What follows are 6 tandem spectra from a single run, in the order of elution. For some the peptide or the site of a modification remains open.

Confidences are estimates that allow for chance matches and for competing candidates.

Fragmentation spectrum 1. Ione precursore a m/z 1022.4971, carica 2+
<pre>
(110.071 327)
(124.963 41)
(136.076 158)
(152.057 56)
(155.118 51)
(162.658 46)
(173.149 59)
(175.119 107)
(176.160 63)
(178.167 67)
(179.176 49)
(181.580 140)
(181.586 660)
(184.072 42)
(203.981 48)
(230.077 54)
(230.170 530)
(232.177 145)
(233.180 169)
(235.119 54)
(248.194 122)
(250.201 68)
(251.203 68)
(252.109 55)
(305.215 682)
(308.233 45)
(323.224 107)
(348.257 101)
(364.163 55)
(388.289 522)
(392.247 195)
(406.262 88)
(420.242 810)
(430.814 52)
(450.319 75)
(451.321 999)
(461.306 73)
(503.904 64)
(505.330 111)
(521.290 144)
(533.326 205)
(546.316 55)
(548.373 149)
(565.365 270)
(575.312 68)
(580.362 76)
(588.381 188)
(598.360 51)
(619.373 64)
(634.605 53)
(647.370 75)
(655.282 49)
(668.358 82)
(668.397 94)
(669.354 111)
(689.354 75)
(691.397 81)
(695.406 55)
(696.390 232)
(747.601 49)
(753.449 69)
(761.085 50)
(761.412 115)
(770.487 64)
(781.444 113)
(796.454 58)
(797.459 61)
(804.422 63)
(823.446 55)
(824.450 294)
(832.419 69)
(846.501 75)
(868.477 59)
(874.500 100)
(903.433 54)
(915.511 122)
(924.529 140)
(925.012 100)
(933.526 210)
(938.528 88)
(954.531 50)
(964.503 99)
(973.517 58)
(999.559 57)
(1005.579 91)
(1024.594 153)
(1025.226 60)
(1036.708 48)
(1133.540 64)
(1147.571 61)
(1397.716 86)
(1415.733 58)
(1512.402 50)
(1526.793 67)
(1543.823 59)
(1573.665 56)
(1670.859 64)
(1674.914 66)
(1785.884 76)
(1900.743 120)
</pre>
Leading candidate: (+304.21)-DTFLSS(+79.97)NENSNK(+304.21) (prob. 45%); alternatively (+304.21)-DTFLSSNENS(+79.97)NK(+304.21) (prob. 45%); alternatively (+304.21)-DTFLS(+79.97)SNENSNK(+304.21) (prob. 5%)
The peaks do not settle the modification site.
Organism: Plasmodium falciparum
Annotated peaks, assuming the first: intact tag = 305.215, a1 = 392.247, b1 = 420.242, y1 = 451.321, b2 = 521.290, y2 = 565.365, b3 = 668.358, a4 = 753.449, b4 = 781.444, b5 = 868.477, parent-H3PO4(2+) = 973.517, y11-H3PO4 = 1526.793

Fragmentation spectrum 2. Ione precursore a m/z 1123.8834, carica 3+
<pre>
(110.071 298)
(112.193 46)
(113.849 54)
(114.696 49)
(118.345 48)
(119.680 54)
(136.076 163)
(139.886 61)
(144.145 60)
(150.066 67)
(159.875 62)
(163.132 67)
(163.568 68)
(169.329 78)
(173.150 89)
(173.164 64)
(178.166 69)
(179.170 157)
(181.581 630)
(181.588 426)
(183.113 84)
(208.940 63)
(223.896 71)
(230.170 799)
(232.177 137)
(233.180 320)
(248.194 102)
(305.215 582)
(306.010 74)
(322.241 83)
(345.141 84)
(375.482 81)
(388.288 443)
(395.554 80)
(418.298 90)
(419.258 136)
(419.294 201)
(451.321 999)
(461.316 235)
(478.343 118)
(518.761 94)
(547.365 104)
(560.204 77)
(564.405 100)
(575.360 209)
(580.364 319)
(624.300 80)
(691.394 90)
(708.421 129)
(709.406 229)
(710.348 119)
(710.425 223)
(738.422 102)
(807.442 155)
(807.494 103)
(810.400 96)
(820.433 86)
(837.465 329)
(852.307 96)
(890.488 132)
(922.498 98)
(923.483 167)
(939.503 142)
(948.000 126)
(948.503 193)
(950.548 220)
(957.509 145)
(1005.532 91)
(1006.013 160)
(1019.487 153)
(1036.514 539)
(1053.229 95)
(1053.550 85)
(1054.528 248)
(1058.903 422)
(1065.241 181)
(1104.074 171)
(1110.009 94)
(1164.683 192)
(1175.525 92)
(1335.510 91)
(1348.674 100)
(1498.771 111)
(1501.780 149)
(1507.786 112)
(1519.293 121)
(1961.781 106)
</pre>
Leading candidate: (+304.21)-RNYS(+79.97)NDIS(+79.97)EK(+304.21)DDLTIQEEK(+304.21) (prob. 98%)
Error: -2.3 ppm
Explained intensity: 33%
Bond coverage: 9 of 18
Organism: Plasmodium falciparum
Annotated peaks: imm Y = 136.076, intact tag = 305.215, y1 = 451.321, b1 = 461.316, b6-H3PO4(2+) = 518.761, a2 = 547.365, b2 = 575.360, y2 = 580.364, y3-H2O = 691.394, y3 = 709.406, a3 = 710.425, b3 = 738.422, b4-H3PO4 = 807.442, y4-NH3 = 820.433, y4 = 837.465, y5 = 950.548, b6-H3PO4 = 1036.514, y7 = 1164.683

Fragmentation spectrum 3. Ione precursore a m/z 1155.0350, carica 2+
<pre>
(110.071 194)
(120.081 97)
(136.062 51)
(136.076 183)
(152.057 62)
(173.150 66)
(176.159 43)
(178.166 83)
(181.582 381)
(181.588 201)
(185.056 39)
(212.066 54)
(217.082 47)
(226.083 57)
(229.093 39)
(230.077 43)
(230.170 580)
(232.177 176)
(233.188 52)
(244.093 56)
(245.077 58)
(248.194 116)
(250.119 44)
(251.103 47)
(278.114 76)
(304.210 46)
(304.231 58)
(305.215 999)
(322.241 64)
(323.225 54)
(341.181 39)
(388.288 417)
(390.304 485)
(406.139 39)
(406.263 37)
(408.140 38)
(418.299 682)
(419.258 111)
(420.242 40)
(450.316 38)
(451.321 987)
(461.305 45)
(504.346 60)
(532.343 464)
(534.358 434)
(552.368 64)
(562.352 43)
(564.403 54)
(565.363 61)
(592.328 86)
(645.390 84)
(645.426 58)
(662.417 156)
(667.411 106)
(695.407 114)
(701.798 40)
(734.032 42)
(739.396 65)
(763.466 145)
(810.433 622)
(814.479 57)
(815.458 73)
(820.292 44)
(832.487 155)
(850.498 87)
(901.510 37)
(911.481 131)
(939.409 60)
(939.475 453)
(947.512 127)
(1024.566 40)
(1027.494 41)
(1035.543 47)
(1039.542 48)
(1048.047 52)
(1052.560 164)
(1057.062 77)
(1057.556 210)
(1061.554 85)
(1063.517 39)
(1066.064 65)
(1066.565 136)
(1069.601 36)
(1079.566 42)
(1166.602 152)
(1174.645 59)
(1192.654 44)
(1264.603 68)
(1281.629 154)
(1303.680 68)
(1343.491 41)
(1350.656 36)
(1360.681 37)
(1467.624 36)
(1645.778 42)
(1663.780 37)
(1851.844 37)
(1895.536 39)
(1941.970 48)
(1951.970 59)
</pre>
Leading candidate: (+304.21)-INYDELNDS(+79.97)TQT(+79.97)K(+304.21) (prob. 85%); alternatively (+304.21)-INYDELNDS(+79.97)T(+79.97)QTK(+304.21) (prob. 15%)
The peaks do not settle the modification site.
Error: +1.4 ppm
Explained intensity: 54%
Bond coverage: 9 of 12
Organism: Plasmodium falciparum
Annotated peaks, assuming the first: imm Y = 136.076, internal DE-CO = 217.082, internal ND = 230.077, internal DE = 245.077, internal NY-CO = 250.119, internal NY = 278.114, intact tag = 305.215, a1 = 390.304, internal YDE = 408.140, b1 = 418.299, y1 = 451.321, a2 = 504.346, b2 = 532.343, y2-H3PO4 = 534.358, y3-H3PO4 = 662.417, a3 = 667.411, b3 = 695.407, y4-H3PO4 = 763.466, b4 = 810.433, a5 = 911.481, b5 = 939.475, a6 = 1024.566, b6-NH3 = 1035.543, b6 = 1052.560, b7 = 1166.602, b8-NH3 = 1264.603, b8 = 1281.629, b9-H3PO4 = 1350.656

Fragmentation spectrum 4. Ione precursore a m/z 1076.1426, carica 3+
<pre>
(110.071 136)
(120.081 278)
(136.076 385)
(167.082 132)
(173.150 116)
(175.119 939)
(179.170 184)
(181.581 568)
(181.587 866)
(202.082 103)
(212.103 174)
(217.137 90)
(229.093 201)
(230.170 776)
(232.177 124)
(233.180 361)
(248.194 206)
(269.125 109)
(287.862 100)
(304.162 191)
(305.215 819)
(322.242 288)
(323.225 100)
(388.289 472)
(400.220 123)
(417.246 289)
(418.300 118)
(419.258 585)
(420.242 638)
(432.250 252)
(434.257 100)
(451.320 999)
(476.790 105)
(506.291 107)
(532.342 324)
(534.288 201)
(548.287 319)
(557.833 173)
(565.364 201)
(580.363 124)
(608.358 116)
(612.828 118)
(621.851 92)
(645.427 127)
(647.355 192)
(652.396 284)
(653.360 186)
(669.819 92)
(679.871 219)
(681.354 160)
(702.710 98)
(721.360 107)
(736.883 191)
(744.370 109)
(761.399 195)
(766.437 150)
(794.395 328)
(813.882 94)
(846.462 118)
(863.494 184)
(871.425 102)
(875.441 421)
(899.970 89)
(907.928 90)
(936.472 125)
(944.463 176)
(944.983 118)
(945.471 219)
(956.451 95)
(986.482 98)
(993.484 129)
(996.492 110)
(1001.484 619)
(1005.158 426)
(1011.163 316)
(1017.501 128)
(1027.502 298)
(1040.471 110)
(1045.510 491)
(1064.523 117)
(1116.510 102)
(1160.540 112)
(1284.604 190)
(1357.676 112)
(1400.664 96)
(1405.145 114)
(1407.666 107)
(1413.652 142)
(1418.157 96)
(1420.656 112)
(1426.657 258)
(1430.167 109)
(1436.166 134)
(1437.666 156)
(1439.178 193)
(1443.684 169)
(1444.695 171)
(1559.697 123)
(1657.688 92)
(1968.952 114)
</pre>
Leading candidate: (+304.21)-DNFK(+304.21)EDDDS(+79.97)TLDTS(+79.97)NNVMLER (prob. 60%); alternatively (+304.21)-DNFK(+304.21)EDDDST(+79.97)LDTS(+79.97)NNVMLER (prob. 35%)
The peaks do not settle the modification site.
Organism: Plasmodium falciparum
Annotated peaks, assuming the first: imm F = 120.081, y1 = 175.119, y2 = 304.162, intact tag = 305.215, y3-NH3 = 400.220, y3 = 417.246, b1 = 420.242, a2 = 506.291, b2 = 534.288, y4 = 548.287, b5(2+) = 621.851, y5 = 647.355, a3 = 653.360, b3 = 681.354, b7(2+) = 736.883, y6-NH3 = 744.370, y6 = 761.399, b8(2+) = 794.395, y7 = 875.441, y8-H3PO4 = 944.463, b12-H3PO4(2+) = 993.484, y9-H3PO4 = 1045.510, y10-H3PO4 = 1160.540

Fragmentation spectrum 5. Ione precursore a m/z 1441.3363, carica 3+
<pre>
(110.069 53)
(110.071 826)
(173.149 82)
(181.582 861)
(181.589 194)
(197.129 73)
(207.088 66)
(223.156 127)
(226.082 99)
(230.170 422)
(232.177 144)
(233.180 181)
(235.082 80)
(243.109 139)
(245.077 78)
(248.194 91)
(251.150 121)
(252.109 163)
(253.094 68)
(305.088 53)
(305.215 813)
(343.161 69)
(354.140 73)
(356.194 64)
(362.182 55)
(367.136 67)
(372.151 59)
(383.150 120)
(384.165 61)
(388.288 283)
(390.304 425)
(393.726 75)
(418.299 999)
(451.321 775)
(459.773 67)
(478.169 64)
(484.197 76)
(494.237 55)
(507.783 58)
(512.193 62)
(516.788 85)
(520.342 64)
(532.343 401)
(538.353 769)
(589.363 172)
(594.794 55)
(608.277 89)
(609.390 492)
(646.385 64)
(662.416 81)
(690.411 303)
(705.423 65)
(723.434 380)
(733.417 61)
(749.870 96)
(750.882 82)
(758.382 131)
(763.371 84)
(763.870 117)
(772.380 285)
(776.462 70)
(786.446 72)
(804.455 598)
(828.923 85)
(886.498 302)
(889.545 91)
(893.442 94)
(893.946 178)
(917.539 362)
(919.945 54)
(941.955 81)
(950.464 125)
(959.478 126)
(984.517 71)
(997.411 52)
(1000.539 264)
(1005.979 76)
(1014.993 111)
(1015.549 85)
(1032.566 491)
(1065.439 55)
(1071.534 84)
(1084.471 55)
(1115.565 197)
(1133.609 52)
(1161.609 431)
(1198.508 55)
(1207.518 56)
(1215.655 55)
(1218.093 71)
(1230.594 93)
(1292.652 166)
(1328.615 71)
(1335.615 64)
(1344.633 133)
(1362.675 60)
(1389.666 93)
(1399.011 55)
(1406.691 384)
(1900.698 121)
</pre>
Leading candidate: (+304.21)-INGTNIDEMNHIENQLNS(+79.97)SNNQLNDDNYNASK(+304.21) (prob. 50%); alternatively (+304.21)-INGTNIDEMNHIENQLNSS(+79.97)NNQLNDDNYNASK(+304.21) (prob. 50%)
The peaks do not settle the modification site.
Organism: Plasmodium falciparum
Annotated peaks, assuming the first: imm H = 110.071, internal HI-CO = 223.156, internal NQ = 243.109, internal DE = 245.077, internal HI = 251.150, internal NH = 252.109, intact tag = 305.215, internal NID = 343.161, internal ENQ-H2O = 354.140, internal NQL = 356.194, internal ENQ = 372.151, internal MNH = 383.150, a1 = 390.304, b1 = 418.299, y1 = 451.321, internal NHIE = 494.237, internal EMNH = 512.193, y2-H2O = 520.342, b2 = 532.343, y2 = 538.353, b3 = 589.363, y3 = 609.390, a4 = 662.416, b4 = 690.411, y4-H2O = 705.423, y4 = 723.434, b11-H2O(2+) = 763.371, b11-NH3(2+) = 763.870, b11(2+) = 772.380, a5 = 776.462, b5-H2O = 786.446, b5 = 804.455, b12(2+) = 828.923, y5 = 886.498, a6 = 889.545, b13(2+) = 893.442, b13(2+) isotope = 893.946, b6 = 917.539, b14-NH3(2+) = 941.955, b14(2+) = 950.464, y6 = 1000.539, b15-NH3(2+) = 1005.979, b7-NH3 = 1015.549, b7 = 1032.566, y7 = 1115.565, a8 = 1133.609, b8 = 1161.609, y8 = 1230.594, b9 = 1292.652, y9 = 1344.633, b10-NH3 = 1389.666, b10 = 1406.691

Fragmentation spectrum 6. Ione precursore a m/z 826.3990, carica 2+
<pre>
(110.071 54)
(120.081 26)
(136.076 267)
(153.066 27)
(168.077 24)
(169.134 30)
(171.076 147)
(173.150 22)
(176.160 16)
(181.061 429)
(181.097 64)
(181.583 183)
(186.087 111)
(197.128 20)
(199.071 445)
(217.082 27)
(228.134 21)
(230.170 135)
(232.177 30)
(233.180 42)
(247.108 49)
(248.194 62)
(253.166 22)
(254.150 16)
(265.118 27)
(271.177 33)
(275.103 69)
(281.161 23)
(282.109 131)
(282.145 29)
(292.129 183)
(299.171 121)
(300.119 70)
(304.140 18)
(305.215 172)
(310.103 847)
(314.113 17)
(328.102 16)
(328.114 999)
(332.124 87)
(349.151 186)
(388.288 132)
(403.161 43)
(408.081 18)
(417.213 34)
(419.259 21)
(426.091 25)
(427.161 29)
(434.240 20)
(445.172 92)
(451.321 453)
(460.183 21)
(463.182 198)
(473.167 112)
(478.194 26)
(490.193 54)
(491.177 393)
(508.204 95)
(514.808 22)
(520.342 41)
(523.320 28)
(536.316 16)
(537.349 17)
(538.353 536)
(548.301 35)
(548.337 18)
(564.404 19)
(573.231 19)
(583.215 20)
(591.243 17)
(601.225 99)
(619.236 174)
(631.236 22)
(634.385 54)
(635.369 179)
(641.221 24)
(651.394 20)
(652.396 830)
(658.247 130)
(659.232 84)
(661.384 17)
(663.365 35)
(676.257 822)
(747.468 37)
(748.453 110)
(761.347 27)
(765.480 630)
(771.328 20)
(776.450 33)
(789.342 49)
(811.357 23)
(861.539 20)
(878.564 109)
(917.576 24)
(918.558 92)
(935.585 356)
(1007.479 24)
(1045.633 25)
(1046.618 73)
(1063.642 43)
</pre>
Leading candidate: (+42.01)-SS(+79.97)EYQGLLNSK(+304.21) (prob. 55%); alternatively (+42.01)-S(+79.97)SEYQGLLNSK(+304.21) (prob. 45%)
The peaks do not settle the modification site.
Organism: Plasmodium falciparum
Annotated peaks, assuming the first: imm Y = 136.076, internal QG = 186.087, b2-H3PO4 = 199.071, internal LN = 228.134, internal YQ = 292.129, internal QGL = 299.171, intact tag = 305.215, b3-H3PO4 = 328.114, internal YQG = 349.151, b3-H2O = 408.081, b3 = 426.091, y1 = 451.321, internal EYQG = 478.194, b4-H3PO4 = 491.177, y2-H2O = 520.342, y7-H2O(2+) = 523.320, y2 = 538.353, b5-H3PO4 = 619.236, y3-H2O = 634.385, y3-NH3 = 635.369, y3 = 652.396, b6-H3PO4 = 676.257, y4-H2O = 747.468, y4-NH3 = 748.453, y4 = 765.480, b7-H3PO4 = 789.342, y5-NH3 = 861.539, y5 = 878.564, y6-H2O = 917.576, y6-NH3 = 918.558, y6 = 935.585, y7-H2O = 1045.633, y7-NH3 = 1046.618, y7 = 1063.642

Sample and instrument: The sample derives from Plasmodium falciparum 3D7. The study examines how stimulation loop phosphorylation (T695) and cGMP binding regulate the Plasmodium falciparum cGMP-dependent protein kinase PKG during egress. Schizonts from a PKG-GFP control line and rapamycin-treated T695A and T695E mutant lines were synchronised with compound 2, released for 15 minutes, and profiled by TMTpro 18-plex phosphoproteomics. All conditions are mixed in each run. Experimental condition: strain: 3D7; material: schizonts; treatment: compound 2 for 2 h then washout for 15 min; extract: phosphopeptides (SMOAC TiO2 and Fe-NTA), high pH reversed-phase fraction; tmt mix: PKG-GFP control, pkg T695A and pkg T695E lines (rapamycin treated), 3 biological x 2 technical replicates; fraction: 4. Digested with trypsin. MS2 spectra: HCD, acquired on Orbitrap Eclipse.